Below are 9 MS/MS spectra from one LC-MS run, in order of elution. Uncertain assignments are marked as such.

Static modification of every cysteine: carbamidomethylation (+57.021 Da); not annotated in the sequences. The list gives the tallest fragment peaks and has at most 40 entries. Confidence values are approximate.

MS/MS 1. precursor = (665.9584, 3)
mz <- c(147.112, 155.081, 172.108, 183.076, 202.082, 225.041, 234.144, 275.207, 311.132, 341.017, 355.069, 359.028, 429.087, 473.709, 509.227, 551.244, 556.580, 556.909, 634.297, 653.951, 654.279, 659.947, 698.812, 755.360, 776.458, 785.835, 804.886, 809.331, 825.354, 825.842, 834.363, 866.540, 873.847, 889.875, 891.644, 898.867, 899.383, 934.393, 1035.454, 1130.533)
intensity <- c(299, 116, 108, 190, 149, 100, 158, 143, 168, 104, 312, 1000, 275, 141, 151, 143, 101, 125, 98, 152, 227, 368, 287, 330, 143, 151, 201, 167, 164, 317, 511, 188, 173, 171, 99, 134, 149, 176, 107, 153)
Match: QAEPAAQQVSQEAQEESK and a calcium ion in place of two protons (+37.947 Da), position not fixed by the fragments
Chance of being right: 0.40
Other contenders: none close
Fragment ions:
147.112 y1
172.108 a2
183.076 b2-17
234.144 y2
311.132 b3-18
551.244 b6-17
659.947 precursor-18^3+
785.835 y14^2+
825.354 y15-18^2+
825.842 y15-17^2+
834.363 y15^2+
889.875 y16-18^2+
898.867 y16^2+
934.393 y17^2+

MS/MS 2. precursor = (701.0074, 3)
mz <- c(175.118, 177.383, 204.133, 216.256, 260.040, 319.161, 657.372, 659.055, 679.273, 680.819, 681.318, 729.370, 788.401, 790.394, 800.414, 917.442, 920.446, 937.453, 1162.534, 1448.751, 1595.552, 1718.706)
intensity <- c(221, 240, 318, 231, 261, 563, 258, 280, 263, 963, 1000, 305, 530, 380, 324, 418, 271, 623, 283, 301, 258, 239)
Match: KNMNQIANSYFDDKIN[Deamidated]GK
Chance of being right: 0.85
Other contenders: none close
Mods: deamidation on N16
Cleavages seen: 6 of 17
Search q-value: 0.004
Organism: Bacillus atrophaeus
Fragment ions:
204.133 y2
319.161 y3
729.370 b6
790.394 y7
800.414 b7
920.446 y8-17
937.453 y8

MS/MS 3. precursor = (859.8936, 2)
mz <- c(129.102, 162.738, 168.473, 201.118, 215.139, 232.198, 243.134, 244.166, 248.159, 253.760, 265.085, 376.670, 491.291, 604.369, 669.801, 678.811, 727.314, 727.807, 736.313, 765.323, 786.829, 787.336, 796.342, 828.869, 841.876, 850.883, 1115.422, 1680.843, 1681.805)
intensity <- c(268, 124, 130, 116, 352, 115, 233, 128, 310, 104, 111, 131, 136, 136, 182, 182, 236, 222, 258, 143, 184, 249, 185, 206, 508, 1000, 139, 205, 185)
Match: EIIADYEQDLKDTK, carrying a calcium ion in place of two protons (+37.947 Da) at an undetermined site
Chance of being right: 0.40
Other contenders: none close
Fragment ions:
129.102 y1-18
215.139 a2
243.134 b2
248.159 y2
491.291 y4
604.369 y5
669.801 b11-18^2+
678.811 b11^2+
727.314 b12-18^2+
727.807 b12-17^2+
736.313 b12^2+
786.829 b13^2+
787.336 b13^2+ M+1
850.883 precursor-18^2+
1115.422 b9

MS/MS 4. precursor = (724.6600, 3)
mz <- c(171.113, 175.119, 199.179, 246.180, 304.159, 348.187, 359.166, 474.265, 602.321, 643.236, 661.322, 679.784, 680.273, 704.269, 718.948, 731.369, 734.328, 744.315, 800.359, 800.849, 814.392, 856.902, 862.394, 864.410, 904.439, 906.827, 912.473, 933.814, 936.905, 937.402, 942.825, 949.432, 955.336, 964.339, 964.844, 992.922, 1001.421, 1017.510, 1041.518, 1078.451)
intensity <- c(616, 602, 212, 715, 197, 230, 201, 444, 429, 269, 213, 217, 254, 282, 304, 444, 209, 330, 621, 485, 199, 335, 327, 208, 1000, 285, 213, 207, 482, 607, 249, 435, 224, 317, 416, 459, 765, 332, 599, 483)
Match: AVECIIQGSNESMEQGLER plus a sodium ion in place of a proton (+21.982 Da), site not determined
Chance of being right: 0.90
Other contenders: none close
Organism: Bacillus atrophaeus
Fragment ions:
171.113 b2
175.119 y1
304.159 y2
474.265 y4
602.321 y5
679.784 y12^2+
731.369 y6
800.359 y14^2+
856.902 y15^2+
862.394 y7
936.905 y16^2+
937.402 y16^2+ M+1
949.432 y8
992.922 y17-17^2+
1001.421 y17^2+

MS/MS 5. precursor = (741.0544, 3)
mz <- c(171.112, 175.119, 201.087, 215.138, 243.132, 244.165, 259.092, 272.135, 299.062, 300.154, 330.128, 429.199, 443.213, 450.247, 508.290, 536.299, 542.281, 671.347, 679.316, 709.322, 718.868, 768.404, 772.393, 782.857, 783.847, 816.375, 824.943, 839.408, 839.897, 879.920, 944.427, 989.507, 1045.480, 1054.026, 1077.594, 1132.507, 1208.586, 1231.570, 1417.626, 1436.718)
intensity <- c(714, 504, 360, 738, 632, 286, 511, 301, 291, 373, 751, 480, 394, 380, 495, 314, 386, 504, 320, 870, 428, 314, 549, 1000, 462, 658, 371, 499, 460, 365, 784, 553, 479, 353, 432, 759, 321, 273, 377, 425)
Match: IEDDVLVTEEGATALTRYPK isolated at M+1
Chance of being right: 0.90
Other contenders: none close
Mods: none
Cleavages seen: 7 of 19
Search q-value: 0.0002
Organism: Bacillus atrophaeus
Fragment ions:
215.138 a2
243.132 b2
244.165 y2
330.128 internal DDV
443.213 internal DDVL
718.868 y13^2+
768.404 y14^2+
824.943 y15^2+
989.507 y18^2+
1054.026 y19^2+
1077.594 y10
1436.718 y13

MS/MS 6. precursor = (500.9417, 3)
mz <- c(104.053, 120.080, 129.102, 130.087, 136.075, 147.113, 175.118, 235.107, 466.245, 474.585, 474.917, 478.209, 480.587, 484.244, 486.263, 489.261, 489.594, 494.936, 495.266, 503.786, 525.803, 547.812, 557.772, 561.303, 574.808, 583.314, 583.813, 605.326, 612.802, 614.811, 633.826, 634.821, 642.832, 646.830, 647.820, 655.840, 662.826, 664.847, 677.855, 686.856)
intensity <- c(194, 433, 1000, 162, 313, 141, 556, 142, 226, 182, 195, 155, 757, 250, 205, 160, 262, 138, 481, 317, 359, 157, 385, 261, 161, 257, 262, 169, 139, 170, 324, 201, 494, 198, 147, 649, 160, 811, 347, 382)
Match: KYDAIITLGTVIR with a calcium ion in place of two protons (+37.947 Da) (unlocalised)
Chance of being right: 0.25
Other contenders: KSKATHLTASIEGGT (0.20)
Fragment ions for the first candidate:
136.075 Y immonium
175.118 y1
494.936 precursor-18^3+
495.266 precursor-17^3+
557.772 b10^2+
605.326 y11^2+
677.855 y12-18^2+
686.856 y12^2+

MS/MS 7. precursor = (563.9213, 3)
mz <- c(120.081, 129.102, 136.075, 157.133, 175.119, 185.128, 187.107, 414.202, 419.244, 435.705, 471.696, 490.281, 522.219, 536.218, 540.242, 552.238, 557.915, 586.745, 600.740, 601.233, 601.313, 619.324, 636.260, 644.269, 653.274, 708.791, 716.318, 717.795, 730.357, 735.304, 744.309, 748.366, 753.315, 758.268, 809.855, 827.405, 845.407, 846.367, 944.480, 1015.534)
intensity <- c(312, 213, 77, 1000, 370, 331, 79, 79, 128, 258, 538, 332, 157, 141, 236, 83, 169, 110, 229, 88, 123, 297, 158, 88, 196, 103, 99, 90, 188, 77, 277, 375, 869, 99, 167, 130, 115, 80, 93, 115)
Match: ALAESIFGDEEAMIR plus a calcium ion in place of two protons (+37.947 Da), site not determined
Chance of being right: 0.90
Other contenders: none close
Organism: Bacillus atrophaeus
Fragment ions:
120.081 F immonium
157.133 a2
175.119 y1
185.128 b2
419.244 y3
490.281 y4
540.242 y14^3+
557.915 precursor-18^3+
601.313 y5-18
619.324 y5
644.269 y11-18^2+
653.274 y11^2+
708.791 y12-18^2+
717.795 y12^2+
730.357 y6-18
744.309 y13-18^2+
748.366 y6
753.315 y13^2+
809.855 y14^2+

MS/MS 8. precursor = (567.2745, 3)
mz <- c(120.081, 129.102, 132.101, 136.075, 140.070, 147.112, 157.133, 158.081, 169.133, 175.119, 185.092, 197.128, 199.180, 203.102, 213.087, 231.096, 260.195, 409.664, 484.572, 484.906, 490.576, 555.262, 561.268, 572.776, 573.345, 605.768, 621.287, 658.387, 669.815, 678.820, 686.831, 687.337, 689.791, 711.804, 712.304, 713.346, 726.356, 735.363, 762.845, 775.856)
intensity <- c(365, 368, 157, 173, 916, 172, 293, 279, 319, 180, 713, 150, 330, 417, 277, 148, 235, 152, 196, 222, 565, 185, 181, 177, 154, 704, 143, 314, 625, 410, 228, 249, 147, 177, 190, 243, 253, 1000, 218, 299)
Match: ETPVELEFTQIDKL + a calcium ion in place of two protons (+37.947 Da) (site open)
Chance of being right: 0.30
Other contenders: none close
Fragment ions:
120.081 F immonium
132.101 y1
203.102 a2
213.087 b2-18
231.096 b2
260.195 y2
490.576 y12^3+
561.268 precursor-18^3+
572.776 y9^2+
686.831 y11^2+
687.337 y11^2+ M+1
726.356 y12-18^2+
735.363 y12^2+
775.856 b13-18^2+

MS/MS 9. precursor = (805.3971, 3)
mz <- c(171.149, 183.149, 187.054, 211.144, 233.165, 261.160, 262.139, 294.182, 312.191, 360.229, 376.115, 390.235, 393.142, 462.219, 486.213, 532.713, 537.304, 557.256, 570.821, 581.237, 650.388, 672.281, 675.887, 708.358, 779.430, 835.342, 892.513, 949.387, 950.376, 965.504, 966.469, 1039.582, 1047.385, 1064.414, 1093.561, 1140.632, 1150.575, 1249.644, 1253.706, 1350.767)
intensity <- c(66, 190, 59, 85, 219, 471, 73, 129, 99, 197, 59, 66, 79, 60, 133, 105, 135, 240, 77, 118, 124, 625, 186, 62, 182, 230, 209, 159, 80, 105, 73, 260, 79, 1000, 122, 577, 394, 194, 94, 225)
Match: M[Oxidation]GWLAD[Dehydrated]YNDPITFLELFKDK
Chance of being right: 0.30
Other contenders: none close
Fragment ions:
183.149 internal PI-28
187.054 b2-18
211.144 internal PI
233.165 internal FL-28
261.160 internal FL
262.139 y2
294.182 internal PIT-18
312.191 internal PIT
390.235 y3
393.142 internal YND
486.213 b4-18
537.304 y4
557.256 b5-18
570.821 y9^2+
650.388 y5
672.281 b6
675.887 y11^2+
779.430 y6
835.342 b7
892.513 y7
949.387 b8
1039.582 y8
1047.385 b9-17
1064.414 b9
1140.632 y9
1253.706 y10
1350.767 y11

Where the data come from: Sample: Bacillus atrophaeus ATCC 9372. The sample: strain: ATCC 9372; material: spores; extract: SDS-PAGE single band, trypsin digest. Digest: trypsin. The mass spectrometer was Q Exactive HF.